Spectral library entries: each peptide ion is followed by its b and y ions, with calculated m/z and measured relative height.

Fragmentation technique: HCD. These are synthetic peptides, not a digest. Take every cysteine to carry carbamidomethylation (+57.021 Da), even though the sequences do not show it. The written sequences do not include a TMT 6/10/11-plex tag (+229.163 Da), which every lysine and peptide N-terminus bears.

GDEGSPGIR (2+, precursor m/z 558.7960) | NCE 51
175.119 | 1.00 "y1"; 287.192 | 0.08 "b1"; 288.203 | 0.16 "y2"; 402.219 | 0.46 "b2";
442.277 | 0.25 "y4"; 531.261 | 0.22 "b3"; 586.331 | 0.13 "y6"; 588.283 | 0.41 "b4";
675.315 | 0.33 "b5"; 715.373 | 0.17 "y7"; 829.389 | 0.11 "b7"

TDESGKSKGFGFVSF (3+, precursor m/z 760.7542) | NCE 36
166.086 | 0.24 "y1"; 253.118 | 0.35 "y2"; 331.218 | 0.20 "b1"; 352.187 | 0.04 "y3";
446.245 | 0.67 "b2"; 538.803 | 0.09 "b6(2+)"; 575.287 | 0.22 "b3"; 582.319 | 0.09 "b7(2+)";
760.948 | 1.00 "b8(2+)"; 789.459 | 0.09 "b9(2+)"; 809.971 | 0.07 "y11(2+)"; 853.488 | 0.13 "y12(2+)";
862.993 | 0.13 "b10(2+)"; 891.504 | 0.22 "b11(2+)"; 918.009 | 0.26 "y13(2+)"; 965.038 | 0.35 "b12(2+)";
975.522 | 0.15 "y14(2+)"; 1014.572 | 0.13 "b13(2+)"; 1204.656 | 0.07 "y9"

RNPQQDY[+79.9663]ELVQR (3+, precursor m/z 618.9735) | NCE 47
175.119 | 1.00 "y1"; 193.639 | 0.23 "b1(2+)"; 250.661 | 0.14 "b2(2+)"; 299.187 | 0.10 "b3(2+)";
303.178 | 0.28 "y2"; 363.216 | 0.11 "b4(2+)"; 386.271 | 0.18 "b1"; 402.246 | 0.22 "y3";
427.246 | 0.16 "b5(2+)"; 484.759 | 0.87 "b6(2+)"; 500.314 | 0.10 "b2"; 515.330 | 0.29 "y4";
597.367 | 0.10 "b3"; 606.274 | 0.25 "b7(2+)"; 644.373 | 0.15 "y5"; 670.795 | 0.23 "b8(2+)";
887.402 | 0.09 "y6"; 968.511 | 0.06 "b6"; 1002.429 | 0.06 "y7"

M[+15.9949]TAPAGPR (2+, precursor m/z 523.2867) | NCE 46
175.119 | 0.24 "y1"; 272.172 | 0.09 "y2"; 329.193 | 0.11 "y3"; 377.206 | 0.06 "b1";
400.230 | 0.04 "y4"; 478.253 | 0.05 "b2"; 497.283 | 0.19 "y5"; 549.290 | 0.08 "b3";
568.320 | 1.00 "y6"; 669.368 | 0.32 "y7"

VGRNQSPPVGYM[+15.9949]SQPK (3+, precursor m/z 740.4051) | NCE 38
237.168 | 0.05 "y2(2+)"; 271.684 | 0.03 "b3(2+)"; 328.706 | 0.05 "b4(2+)"; 329.239 | 0.05 "b1";
376.276 | 0.14 "y1"; 386.260 | 0.02 "b2"; 392.735 | 0.05 "b5(2+)"; 436.251 | 0.16 "b6(2+)";
473.328 | 1.00 "y2"; 484.777 | 0.13 "b7(2+)"; 533.304 | 0.17 "b8(2+)"; 542.361 | 0.01 "b3";
582.838 | 0.13 "b9(2+)"; 601.387 | 0.06 "y3"; 611.349 | 0.21 "b10(2+)"; 656.404 | 0.02 "b4";
674.860 | 0.04 "y10(2+)"; 688.419 | 0.14 "y4"; 692.880 | 0.15 "b11(2+)"; 766.398 | 0.03 "b12(2+)";
784.463 | 0.02 "b5"; 809.914 | 0.01 "b13(2+)"; 835.455 | 0.01 "y5"; 871.495 | 0.06 "b6";
873.943 | 0.01 "b14(2+)"; 1055.539 | 0.01 "y7"; 1164.669 | 0.02 "b9"; 1221.690 | 0.02 "b10"

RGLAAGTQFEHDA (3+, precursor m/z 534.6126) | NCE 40
205.082 | 0.04 "y2"; 222.150 | 0.02 "b2(2+)"; 314.211 | 0.04 "b4(2+)"; 342.141 | 0.19 "y3";
349.729 | 0.04 "b5(2+)"; 378.240 | 0.03 "b6(2+)"; 386.271 | 0.03 "b1"; 428.764 | 0.22 "b7(2+)";
492.793 | 1.00 "b8(2+)"; 566.327 | 0.26 "b9(2+)"; 627.414 | 0.02 "b4"; 630.849 | 0.36 "b10(2+)";
698.451 | 0.02 "b5"; 755.473 | 0.03 "b6"; 856.520 | 0.08 "b7"; 984.579 | 0.12 "b8"

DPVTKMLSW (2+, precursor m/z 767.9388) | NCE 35
205.097 | 0.02 "y1"; 292.129 | 0.05 "y2"; 345.197 | 1.00 "b1"; 442.250 | 0.03 "b2";
500.316 | 0.19 "b5(2+)"; 541.318 | 0.08 "b3"; 565.836 | 0.42 "b6(2+)"; 595.844 | 0.03 "y8(2+)";
622.378 | 0.45 "b7(2+)"; 642.366 | 0.03 "b4"; 665.894 | 0.38 "b8(2+)"; 893.512 | 0.06 "y5";
994.559 | 0.10 "y6"; 1093.628 | 0.02 "y7"; 1190.681 | 0.46 "y8"

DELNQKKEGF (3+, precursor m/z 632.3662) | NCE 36
166.086 | 0.07 "y1"; 345.197 | 0.94 "b1"; 474.240 | 1.00 "b2"; 533.837 | 0.26 "y5(2+)";
587.324 | 0.53 "b3"; 593.845 | 0.44 "b6(2+)"; 597.866 | 0.26 "y6(2+)"; 654.887 | 0.40 "y7(2+)";
701.367 | 0.59 "b4"; 709.408 | 0.62 "y4"; 711.429 | 0.58 "y8(2+)"; 775.951 | 0.90 "y9(2+)";
829.425 | 0.37 "b5"; 1066.666 | 0.13 "y5"; 1186.683 | 0.05 "b6"; 1194.725 | 0.05 "y6";
1308.768 | 0.06 "y7"

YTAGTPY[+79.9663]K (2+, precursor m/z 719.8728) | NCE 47
376.276 | 1.00 "y1"; 393.234 | 0.97 "b1"; 494.281 | 0.67 "b2"; 565.318 | 0.37 "b3";
619.305 | 0.12 "y2"; 622.340 | 0.46 "b4"; 716.358 | 0.62 "y3"; 723.387 | 0.21 "b5";
817.406 | 0.05 "y4"

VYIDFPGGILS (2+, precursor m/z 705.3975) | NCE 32
219.134 | 0.16 "y2"; 329.239 | 0.06 "b1"; 492.302 | 0.09 "b2"; 543.314 | 0.06 "y6";
605.386 | 0.09 "b3"; 720.413 | 0.70 "b4"; 867.481 | 1.00 "b5"; 1021.556 | 0.09 "b7";
1078.577 | 1.00 "b8"; 1191.661 | 0.25 "b9"

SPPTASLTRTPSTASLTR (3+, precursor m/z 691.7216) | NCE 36
175.119 | 0.53 "y1"; 276.167 | 0.03 "y2"; 317.202 | 0.59 "b1"; 416.730 | 0.03 "y8(2+)";
547.320 | 0.06 "y5"; 570.832 | 0.19 "b9(2+)"; 612.355 | 0.09 "b4"; 621.356 | 0.09 "b10(2+)";
648.367 | 0.09 "y6"; 652.370 | 0.03 "y12(2+)"; 669.883 | 0.03 "b11(2+)"; 683.393 | 0.19 "b5";
695.886 | 0.06 "y13(2+)"; 713.399 | 0.06 "b12(2+)"; 731.405 | 0.06 "y14(2+)"; 735.400 | 0.09 "y7";
763.922 | 0.06 "b13(2+)"; 770.425 | 0.22 "b6"; 781.928 | 0.06 "y15(2+)"; 799.441 | 0.16 "b14(2+)";
830.455 | 0.25 "y16(2+)"; 832.452 | 0.53 "y8"; 842.957 | 0.31 "b15(2+)"; 878.981 | 1.00 "y17(2+)";
883.509 | 0.09 "b7"; 899.499 | 0.16 "b16(2+)"; 933.500 | 0.25 "y9"; 950.023 | 0.25 "b17(2+)";
984.556 | 0.03 "b8"

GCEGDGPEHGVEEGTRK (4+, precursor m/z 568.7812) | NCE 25
345.727 | 0.06 "y4(2+)"; 414.565 | 0.06 "y9(3+)"; 489.930 | 0.06 "y11(3+)"; 508.937 | 1.00 "y12(3+)";
552.814 | 0.19 "y8(2+)"; 584.748 | 0.06 "b9(2+)"; 621.344 | 0.12 "y9(2+)"; 748.313 | 0.31 "b5"

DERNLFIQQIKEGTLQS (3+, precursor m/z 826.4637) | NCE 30
234.108 | 0.33 "y2"; 315.674 | 0.14 "b3(2+)"; 345.197 | 0.90 "b1"; 347.193 | 0.14 "y3";
372.696 | 0.14 "b4(2+)"; 429.238 | 0.29 "b5(2+)"; 474.240 | 0.14 "b2"; 502.772 | 0.33 "b6(2+)";
559.314 | 0.52 "b7(2+)"; 623.343 | 0.76 "b8(2+)"; 687.372 | 1.00 "b9(2+)"; 743.914 | 0.52 "b10(2+)";
922.543 | 0.33 "b11(2+)"; 987.065 | 0.33 "b12(2+)"; 991.562 | 0.38 "y7"; 1066.099 | 0.52 "b14(2+)";
1067.097 | 0.67 "y16(2+)"; 1104.646 | 0.29 "y8"; 1117.620 | 0.19 "b7"; 1122.641 | 0.38 "b15(2+)";
1232.705 | 0.19 "y9"; 1245.679 | 0.14 "b8"; 1360.763 | 0.14 "y10"

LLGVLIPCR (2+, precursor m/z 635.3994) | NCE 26
175.119 | 0.44 "y1"; 343.254 | 1.00 "b1"; 432.202 | 0.62 "y3"; 456.338 | 0.73 "b2";
513.360 | 0.16 "b3"; 545.286 | 0.18 "y4"; 612.428 | 0.38 "b4"; 658.370 | 0.33 "y5";
725.512 | 0.46 "b5"; 757.439 | 0.11 "y6"; 814.460 | 0.70 "y7"; 838.596 | 0.96 "b6";
927.544 | 0.64 "y8"